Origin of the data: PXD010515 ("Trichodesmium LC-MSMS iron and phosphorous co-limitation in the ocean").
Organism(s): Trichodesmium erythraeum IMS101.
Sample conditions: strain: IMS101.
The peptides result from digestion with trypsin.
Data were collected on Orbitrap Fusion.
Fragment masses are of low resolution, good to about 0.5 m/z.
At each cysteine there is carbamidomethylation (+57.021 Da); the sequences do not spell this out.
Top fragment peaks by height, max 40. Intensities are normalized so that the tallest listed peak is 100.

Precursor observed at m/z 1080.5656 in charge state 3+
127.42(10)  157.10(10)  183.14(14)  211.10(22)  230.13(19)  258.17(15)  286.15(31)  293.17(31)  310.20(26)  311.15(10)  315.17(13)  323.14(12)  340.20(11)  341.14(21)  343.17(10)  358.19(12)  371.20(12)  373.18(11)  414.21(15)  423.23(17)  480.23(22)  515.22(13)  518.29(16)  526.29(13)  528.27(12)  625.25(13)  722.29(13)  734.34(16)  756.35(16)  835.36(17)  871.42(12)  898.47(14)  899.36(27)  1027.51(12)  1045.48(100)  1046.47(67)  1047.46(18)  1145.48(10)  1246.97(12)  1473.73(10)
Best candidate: VWQTQIPIVLCSLDITNNVPLTSEFSHK (very likely)
Modifications: only the fixed ones | Elemental formula: C146H231N37O44S | Calculated monoisotopic mass: 3238.6696 Da | Mass error: +1.6 ppm | Matched intensity: 47% | Bond coverage: 10 of 27 | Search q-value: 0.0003 | From protein: Inosine/uridine-preferring nucleoside hydrolase (Tery_3465, Q10YW8) | Location: 189-216 | Taxon: Trichodesmium erythraeum | Residues the ladder does not order: V1-W2, Q5-I6, P7-I15, T16-V19, P20-L21, S23-E24, S26-K28
Interpreted peaks: y3 371.20 | y4 518.29 | y6 734.34 | y7 835.36 | y9 1045.48 | y13 1473.73 | b2 286.15 | b3 414.21 | b4 515.22 | b6 756.35 | y9-H2O 1027.51 | b5-H2O 625.25 | a2 258.17 | y9 isotope 1046.47